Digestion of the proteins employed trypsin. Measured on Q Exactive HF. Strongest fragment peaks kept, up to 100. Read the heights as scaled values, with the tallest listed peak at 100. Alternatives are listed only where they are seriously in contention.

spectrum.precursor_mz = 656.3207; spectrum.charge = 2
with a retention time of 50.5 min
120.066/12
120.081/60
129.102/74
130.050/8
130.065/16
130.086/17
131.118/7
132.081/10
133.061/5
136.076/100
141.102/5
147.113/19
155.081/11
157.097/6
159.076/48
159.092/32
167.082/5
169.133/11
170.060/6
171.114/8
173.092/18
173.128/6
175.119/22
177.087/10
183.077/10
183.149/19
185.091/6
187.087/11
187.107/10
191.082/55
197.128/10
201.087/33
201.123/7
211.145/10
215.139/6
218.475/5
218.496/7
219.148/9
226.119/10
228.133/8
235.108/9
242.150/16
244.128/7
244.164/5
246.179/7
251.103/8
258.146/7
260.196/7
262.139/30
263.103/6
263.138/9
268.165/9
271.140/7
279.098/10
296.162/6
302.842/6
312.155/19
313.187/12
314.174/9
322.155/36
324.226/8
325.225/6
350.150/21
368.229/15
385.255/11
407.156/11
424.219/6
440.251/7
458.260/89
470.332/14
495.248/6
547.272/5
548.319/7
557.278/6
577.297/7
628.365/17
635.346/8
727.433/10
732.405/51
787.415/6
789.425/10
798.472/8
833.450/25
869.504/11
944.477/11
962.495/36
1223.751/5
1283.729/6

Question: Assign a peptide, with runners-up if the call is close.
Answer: YWETPSYPIR (0.99)

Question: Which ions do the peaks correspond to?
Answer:
y1: 175.119
y3: 385.255
y4: 548.319
y5: 635.346
y6: 732.405
y7: 833.450
y8: 962.495
b2: 350.150
y3-NH3: 368.229
y8-H2O: 944.477
a2: 322.155
imm. Y: 136.076
imm. W: 159.092

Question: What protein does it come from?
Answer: histone acetyltransferase (IFM46972_01615, A0A8H3RHB7, Aspergillus udagawae), residues 280 to 289 (other genes whose proteins hold it: 5).

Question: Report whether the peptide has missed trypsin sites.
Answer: There are none.

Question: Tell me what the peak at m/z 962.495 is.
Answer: The ion y8 gives the peak at m/z 962.495; it corresponds to the last 8 residues (ETPSYPIR), charge 1+.

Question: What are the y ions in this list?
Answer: y1, y3, y4, y5, y6, y7 and y8.